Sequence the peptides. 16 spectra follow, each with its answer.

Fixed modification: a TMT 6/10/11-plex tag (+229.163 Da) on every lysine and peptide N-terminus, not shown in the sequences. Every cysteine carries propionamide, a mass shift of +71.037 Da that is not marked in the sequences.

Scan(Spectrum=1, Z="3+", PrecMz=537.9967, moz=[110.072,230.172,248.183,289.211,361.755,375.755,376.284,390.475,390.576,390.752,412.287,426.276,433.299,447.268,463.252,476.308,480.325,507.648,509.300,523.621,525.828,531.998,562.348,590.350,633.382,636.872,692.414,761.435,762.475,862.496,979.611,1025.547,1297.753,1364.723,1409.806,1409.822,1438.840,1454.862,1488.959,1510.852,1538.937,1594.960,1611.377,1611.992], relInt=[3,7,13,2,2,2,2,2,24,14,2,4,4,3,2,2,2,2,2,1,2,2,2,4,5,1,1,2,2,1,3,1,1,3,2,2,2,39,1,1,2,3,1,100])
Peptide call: KYTQAEGK
Match probability: 90%
Neutral mass: 1610.968 Da
Interpreted peaks:
  1611.992 p
  230.172 whole tag
  633.382 y4
  426.276 b3^2+
  433.299 y2
  590.350 b6^2+
  979.611 b4
  531.998 p-18^3+
  562.348 y3
  375.755 b2^2+
  525.828 b5^2+
  376.284 y1
  761.435 y5
  862.496 y6
  1025.547 y7

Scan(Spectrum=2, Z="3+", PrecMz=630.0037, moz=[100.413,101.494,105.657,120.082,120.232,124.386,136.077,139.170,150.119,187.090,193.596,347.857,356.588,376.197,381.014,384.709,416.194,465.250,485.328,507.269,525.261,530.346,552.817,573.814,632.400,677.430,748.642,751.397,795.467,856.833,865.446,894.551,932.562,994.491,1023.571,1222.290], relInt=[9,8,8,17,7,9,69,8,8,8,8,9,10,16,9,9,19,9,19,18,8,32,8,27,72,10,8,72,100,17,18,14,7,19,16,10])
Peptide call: VGVFYVENPFFGQR
Match probability: 99%
Neutral mass: 1886.989 Da
Interpreted peaks:
  795.467 b5
  632.400 b4
  751.397 y6
  136.077 imm(Y)
  485.328 b3
  994.491 y8
  865.446 y7
  507.269 y4
  120.082 imm(F)
  1023.571 b7
  376.197 y6^2+
  894.551 b6

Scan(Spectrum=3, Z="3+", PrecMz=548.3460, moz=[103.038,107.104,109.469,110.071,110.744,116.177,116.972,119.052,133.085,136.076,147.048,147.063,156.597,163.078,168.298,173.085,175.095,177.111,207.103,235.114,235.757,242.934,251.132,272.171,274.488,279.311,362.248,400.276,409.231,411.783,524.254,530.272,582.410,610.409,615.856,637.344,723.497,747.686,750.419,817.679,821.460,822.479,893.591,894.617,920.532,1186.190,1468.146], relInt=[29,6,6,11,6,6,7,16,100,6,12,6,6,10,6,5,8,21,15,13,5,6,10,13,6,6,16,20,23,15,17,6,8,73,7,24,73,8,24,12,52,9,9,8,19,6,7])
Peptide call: GLPLLVALLDHPR
Match probability: 99%
Neutral mass: 1642.016 Da
Interpreted peaks:
  723.497 b5
  610.409 b4
  821.460 y7
  637.344 y5
  750.419 y6
  409.231 y3
  400.276 b2
  920.532 y8
  524.254 y4
  272.171 y2
  110.071 imm(H)
  893.591 b7

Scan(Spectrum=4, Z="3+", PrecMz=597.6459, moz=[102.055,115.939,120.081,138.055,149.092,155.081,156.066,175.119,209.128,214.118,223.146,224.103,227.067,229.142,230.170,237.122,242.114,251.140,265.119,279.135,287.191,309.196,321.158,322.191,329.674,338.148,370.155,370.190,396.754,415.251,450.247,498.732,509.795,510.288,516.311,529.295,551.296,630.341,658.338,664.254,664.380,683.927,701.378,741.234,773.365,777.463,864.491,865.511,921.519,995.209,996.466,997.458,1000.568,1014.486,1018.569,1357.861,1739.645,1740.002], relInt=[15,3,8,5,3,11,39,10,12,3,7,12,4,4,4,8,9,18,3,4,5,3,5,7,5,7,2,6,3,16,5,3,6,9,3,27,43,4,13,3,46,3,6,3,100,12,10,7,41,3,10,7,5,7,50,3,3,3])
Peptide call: GQNEDPGSLLTQFR
Match probability: 99%
Neutral mass: 1789.916 Da
Interpreted peaks:
  773.365 b5
  1018.569 y9
  664.380 y5
  551.296 y4
  921.519 y8
  529.295 b3
  415.251 b2
  102.055 imm(E)
  658.338 b4
  224.103 PGS-18 internal
  777.463 y6
  155.081 PG internal
  996.466 b8-18
  864.491 y7
  175.119 y1
  242.114 PGS internal
  120.081 imm(F)
  322.191 y2
  509.795 y9^2+
  1000.568 y9-18
  450.247 y3
  287.191 b1
  630.341 a4
  230.170 whole tag

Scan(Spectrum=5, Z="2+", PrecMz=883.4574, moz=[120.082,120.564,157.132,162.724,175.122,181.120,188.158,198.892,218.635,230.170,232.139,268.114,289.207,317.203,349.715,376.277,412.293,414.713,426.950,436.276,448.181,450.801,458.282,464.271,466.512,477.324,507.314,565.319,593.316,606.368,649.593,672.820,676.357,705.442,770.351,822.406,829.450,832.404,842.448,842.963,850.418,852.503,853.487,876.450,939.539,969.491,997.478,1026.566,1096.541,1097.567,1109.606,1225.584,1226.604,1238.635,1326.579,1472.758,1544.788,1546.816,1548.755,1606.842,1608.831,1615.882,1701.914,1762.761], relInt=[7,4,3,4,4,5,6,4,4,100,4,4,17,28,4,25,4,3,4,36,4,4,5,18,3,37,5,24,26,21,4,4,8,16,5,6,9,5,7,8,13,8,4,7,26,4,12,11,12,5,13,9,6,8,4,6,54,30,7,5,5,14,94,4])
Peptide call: SFEM[+15.9949]SSFVETK
Match probability: 99%
Neutral mass: 1764.900 Da
Interpreted peaks:
  230.170 whole tag
  477.324 y2
  436.276 a2
  317.203 b1
  593.316 b3
  939.539 y6
  376.277 y1
  565.319 a3
  606.368 y3
  464.271 b2
  289.207 a1
  705.442 y4
  850.418 b6-64
  1109.606 y8-64
  1026.566 y7
  852.503 y5
  120.082 imm(F)

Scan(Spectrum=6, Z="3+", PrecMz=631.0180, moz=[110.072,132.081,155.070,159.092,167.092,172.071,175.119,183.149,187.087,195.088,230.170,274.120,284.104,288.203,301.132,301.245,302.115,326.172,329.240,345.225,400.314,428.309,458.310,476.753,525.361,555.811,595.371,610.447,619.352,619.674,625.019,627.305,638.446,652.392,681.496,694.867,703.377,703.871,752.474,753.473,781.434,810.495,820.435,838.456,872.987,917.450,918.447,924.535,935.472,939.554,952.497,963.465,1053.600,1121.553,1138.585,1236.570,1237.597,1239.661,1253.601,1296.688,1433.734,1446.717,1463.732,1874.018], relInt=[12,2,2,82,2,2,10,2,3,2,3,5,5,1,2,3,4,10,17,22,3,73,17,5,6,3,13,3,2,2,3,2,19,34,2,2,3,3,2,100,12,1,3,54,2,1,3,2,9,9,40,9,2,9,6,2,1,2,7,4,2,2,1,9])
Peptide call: VVPLDWNGEGHIGLR
Match probability: 99%
Neutral mass: 1890.032 Da
Interpreted peaks:
  753.473 b5
  159.092 imm(W)
  428.309 b2
  838.456 y8
  952.497 y9
  652.392 y6
  345.225 y3
  638.446 b4
  329.240 b1
  458.310 y4
  595.371 y5
  110.072 imm(H)
  781.434 y7
  326.172 PLD internal
  175.119 y1
  1121.553 y10-17
  935.472 y9-17
  939.554 b6
  1253.601 y11
  1138.585 y10
  525.361 b3
  274.120 DW-28 internal
  476.753 y9^2+
  1296.688 b10
  302.115 DW internal
  230.170 whole tag
  625.019 p-18^3+
  400.314 a2
  610.447 a4
  301.245 a1
  195.088 GH internal
  1239.661 b9
  1433.734 b11
  1053.600 b7
  627.305 y11^2+
  172.071 NG internal
  1446.717 y13-17
  167.092 GH-28 internal
  1236.570 y11-17
  301.132 WN internal
  1463.732 y13
  288.203 y2

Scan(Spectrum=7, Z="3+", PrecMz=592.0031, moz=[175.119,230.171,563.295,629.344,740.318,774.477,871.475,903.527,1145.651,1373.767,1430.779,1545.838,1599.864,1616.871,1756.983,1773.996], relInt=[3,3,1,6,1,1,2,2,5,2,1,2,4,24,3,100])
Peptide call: NVADLEEQNKR
Match probability: 90%
Neutral mass: 1772.987 Da
Interpreted peaks:
  1773.996 p
  629.344 b4
  1145.651 y7
  1599.864 b10
  230.171 whole tag
  175.119 y1
  871.475 b6
  903.527 y5
  774.477 y4
  1430.779 y10

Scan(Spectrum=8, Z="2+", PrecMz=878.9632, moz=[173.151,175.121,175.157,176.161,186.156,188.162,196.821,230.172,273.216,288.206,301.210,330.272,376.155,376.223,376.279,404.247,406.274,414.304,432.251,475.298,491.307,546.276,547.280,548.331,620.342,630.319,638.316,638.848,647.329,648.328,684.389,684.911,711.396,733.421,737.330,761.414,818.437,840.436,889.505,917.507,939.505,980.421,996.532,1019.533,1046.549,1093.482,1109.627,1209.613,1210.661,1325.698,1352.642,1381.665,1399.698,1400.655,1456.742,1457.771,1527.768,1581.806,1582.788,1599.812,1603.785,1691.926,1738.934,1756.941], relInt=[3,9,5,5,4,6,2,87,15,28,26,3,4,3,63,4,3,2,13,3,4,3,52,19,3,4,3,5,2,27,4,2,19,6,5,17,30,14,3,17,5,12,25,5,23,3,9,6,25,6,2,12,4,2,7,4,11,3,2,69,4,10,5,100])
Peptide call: AMDTLGVEYGDK
Match probability: 99%
Neutral mass: 1755.912 Da
Interpreted peaks:
  1756.941 p
  230.172 whole tag
  376.279 y1
  547.280 b3
  818.437 b6
  648.328 b4
  301.210 b1
  1210.661 y9
  996.532 y7
  1046.549 b8
  711.396 y4
  548.331 y3
  917.507 b7
  761.414 b5
  273.216 a1
  840.436 y5
  432.251 b2
  1381.665 b11
  1456.742 y11
  733.421 a5
  1325.698 y10
  1209.613 b9
  939.505 y6
  630.319 b4-18
  491.307 y2
  889.505 a7

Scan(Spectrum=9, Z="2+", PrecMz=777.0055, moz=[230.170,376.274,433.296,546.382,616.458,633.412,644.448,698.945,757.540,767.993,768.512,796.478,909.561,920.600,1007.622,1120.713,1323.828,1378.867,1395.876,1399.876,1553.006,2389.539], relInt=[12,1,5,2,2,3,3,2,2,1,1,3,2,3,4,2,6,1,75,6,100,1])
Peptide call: GKLYSLGK
Match probability: 90%
Neutral mass: 1551.996 Da
Interpreted peaks:
  1553.006 p
  230.170 whole tag
  433.296 y2
  1007.622 b5
  633.412 y4
  644.448 b2
  920.600 b4
  796.478 y5
  757.540 b3
  1120.713 b6
  909.561 y6
  546.382 y3
  616.458 a2
  376.274 y1
  767.993 p-18^2+

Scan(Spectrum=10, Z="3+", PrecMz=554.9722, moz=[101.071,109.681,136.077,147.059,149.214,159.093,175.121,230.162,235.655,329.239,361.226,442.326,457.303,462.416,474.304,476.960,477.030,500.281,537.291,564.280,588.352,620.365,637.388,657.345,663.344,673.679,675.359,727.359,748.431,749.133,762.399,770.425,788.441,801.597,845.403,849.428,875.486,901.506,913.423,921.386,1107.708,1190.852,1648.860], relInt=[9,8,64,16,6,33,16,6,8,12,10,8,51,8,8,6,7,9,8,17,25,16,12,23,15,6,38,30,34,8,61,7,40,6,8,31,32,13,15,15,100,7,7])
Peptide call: GETASLLCNISVR
Match probability: 99%
Neutral mass: 1661.895 Da
Interpreted peaks:
  762.399 y6
  788.441 b6
  675.359 b5
  875.486 y7
  588.352 y5
  657.345 b5-18
  175.121 y1
  361.226 y3
  474.304 y4
  770.425 b6-18

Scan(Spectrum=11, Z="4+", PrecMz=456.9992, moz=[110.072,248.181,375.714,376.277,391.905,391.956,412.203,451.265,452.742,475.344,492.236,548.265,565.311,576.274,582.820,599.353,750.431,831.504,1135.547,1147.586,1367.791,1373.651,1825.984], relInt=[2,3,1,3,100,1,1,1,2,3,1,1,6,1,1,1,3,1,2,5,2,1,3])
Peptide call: HFHVPDQGINIYR
Match probability: 90%
Neutral mass: 1823.968 Da
Interpreted peaks:
  565.311 y4
  1147.586 b8
  750.431 b4
  110.072 imm(H)
  452.742 p-17^4+
  451.265 y3
  375.714 b4^2+

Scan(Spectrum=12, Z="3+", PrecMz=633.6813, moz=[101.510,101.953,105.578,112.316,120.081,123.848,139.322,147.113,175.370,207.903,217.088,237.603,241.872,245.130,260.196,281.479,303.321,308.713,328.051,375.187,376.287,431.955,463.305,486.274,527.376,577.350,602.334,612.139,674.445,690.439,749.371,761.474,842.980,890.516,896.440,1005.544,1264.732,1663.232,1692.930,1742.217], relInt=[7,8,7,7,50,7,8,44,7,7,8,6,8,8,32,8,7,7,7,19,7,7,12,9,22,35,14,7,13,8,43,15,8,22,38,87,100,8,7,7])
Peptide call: VTDGM[+15.9949]FLEALNSK
Match probability: 99%
Neutral mass: 1898.022 Da
Interpreted peaks:
  120.081 imm(F)
  749.371 b5
  896.440 b6
  577.350 y3
  890.516 y6
  761.474 y5
  602.334 b4
  463.305 y2
  690.439 y4

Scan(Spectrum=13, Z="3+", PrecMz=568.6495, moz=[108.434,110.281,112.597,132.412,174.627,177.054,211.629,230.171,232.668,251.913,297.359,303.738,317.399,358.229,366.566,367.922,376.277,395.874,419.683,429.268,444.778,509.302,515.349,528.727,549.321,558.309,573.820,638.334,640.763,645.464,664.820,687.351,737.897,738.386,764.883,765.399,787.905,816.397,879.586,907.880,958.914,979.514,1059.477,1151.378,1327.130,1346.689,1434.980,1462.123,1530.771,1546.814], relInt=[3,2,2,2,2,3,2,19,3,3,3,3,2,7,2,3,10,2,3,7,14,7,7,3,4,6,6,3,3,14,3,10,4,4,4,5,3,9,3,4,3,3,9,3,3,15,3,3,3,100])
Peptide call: QAEEENELRK
Match probability: 99%
Neutral mass: 1702.927 Da
Interpreted peaks:
  230.171 whole tag
  1346.689 y9
  444.778 y5^2+
  645.464 y3
  376.277 y1
  687.351 b4
  1059.477 b7
  816.397 b5
  509.302 y6^2+
  358.229 b1
  515.349 y2-17
  429.268 b2
  573.820 y7^2+
  558.309 b3
  638.334 y8^2+

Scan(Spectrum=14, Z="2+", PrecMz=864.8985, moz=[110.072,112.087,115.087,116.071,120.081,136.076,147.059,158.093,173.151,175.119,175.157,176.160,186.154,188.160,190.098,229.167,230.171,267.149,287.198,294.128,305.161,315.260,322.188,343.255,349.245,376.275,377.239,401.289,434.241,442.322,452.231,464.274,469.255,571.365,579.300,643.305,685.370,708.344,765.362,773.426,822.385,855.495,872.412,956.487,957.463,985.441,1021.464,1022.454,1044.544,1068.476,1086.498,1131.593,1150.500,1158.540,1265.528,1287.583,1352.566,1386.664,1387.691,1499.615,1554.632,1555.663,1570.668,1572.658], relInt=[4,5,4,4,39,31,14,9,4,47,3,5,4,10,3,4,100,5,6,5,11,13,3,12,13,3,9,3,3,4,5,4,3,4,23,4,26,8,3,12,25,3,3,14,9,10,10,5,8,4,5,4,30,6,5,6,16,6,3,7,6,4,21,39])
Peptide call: FSDEGGYTCFFR
Match probability: 99%
Neutral mass: 1727.782 Da
Interpreted peaks:
  230.171 whole tag
  175.119 y1
  120.081 imm(F)
  136.076 imm(Y)
  1150.500 y9
  822.385 b6
  579.300 b3
  1352.566 y11
  349.245 a1
  305.161 y2-17
  1021.464 y8
  985.441 b7
  377.239 b1
  158.093 y1-17
  708.344 b4
  1265.528 y10
  1086.498 b8
  452.231 y3-17
  112.087 imm(R-17)
  1068.476 b8-18
  643.305 y4
  464.274 b2
  765.362 b5
  322.188 y2
  469.255 y3

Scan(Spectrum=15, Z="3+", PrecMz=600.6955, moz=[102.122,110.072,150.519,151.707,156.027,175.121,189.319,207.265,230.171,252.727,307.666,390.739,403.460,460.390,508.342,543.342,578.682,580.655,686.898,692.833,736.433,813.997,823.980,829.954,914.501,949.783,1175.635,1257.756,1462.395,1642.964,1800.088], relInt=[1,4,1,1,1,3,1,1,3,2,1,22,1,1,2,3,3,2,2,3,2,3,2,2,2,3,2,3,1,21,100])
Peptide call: VVDNEGALQLKR
Match probability: 90%
Neutral mass: 1799.065 Da
Interpreted peaks:
  1800.088 p
  1257.756 y9
  230.171 whole tag
  175.121 y1
  543.342 b3
  736.433 y11^2+
  686.898 y10^2+

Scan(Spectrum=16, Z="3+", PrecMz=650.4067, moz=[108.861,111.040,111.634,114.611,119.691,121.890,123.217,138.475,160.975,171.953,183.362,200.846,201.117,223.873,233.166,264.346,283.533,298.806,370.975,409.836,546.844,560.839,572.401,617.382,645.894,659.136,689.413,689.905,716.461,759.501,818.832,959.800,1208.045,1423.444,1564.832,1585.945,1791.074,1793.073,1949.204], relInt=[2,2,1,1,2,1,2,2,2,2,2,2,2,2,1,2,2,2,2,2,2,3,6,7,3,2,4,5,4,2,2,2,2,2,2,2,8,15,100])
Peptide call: TAKPTYLGSPVK
Match probability: 90%
Neutral mass: 1948.198 Da
Interpreted peaks:
  1949.204 p
  617.382 b7^2+
  572.401 y3
  689.413 b9^2+
  716.461 y5
  645.894 b8^2+
  560.839 b6^2+
  759.501 b3

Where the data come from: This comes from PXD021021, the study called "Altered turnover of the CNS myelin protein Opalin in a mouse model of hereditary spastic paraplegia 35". The sample comes from Mus musculus. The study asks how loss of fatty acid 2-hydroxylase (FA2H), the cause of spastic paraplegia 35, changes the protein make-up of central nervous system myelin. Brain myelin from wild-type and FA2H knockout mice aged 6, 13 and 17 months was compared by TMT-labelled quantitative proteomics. Peptides were produced with trypsin as the protease. The instrument in this experiment was LTQ Orbitrap Velos. Processing: isotope clusters collapsed and converted to charge 1; other peaks left as measured.